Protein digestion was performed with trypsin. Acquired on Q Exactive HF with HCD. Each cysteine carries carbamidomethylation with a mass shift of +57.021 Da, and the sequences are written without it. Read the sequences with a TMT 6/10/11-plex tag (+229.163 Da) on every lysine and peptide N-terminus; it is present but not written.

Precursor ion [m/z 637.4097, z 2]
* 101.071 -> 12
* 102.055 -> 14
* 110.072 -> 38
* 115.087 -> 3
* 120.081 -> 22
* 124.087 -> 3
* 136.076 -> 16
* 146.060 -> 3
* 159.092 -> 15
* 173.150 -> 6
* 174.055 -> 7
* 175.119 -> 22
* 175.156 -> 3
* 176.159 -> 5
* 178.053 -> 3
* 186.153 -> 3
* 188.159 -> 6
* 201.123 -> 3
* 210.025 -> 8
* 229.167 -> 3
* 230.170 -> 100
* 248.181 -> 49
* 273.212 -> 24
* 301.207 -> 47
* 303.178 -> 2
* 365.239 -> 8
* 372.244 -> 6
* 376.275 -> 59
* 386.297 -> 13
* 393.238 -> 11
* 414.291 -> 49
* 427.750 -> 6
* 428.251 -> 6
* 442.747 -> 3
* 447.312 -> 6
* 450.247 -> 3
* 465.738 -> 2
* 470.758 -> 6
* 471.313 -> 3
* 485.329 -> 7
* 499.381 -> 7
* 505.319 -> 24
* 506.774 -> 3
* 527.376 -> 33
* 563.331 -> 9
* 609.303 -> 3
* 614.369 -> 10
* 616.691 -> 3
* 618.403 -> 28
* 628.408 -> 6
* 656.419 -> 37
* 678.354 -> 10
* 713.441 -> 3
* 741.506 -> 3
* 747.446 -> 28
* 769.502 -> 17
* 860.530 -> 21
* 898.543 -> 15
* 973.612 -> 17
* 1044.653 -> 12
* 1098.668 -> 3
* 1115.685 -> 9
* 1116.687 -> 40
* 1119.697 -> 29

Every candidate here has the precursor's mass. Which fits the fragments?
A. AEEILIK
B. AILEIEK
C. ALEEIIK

Option: B; peptide: AILEIEK.

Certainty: 95%
Interpreted peaks:
immonium E 102.055
cleaved tag 230.170
a1 273.212
b1 301.207
y1 376.275
a2 386.297
b2 414.291
a3 499.381
y2 505.319
b3 527.376
y3 618.403
p-H2O++ 628.408
b4 656.419
a5 741.506
y4 747.446
b5 769.502
y5 860.530
b6 898.543
y6 973.612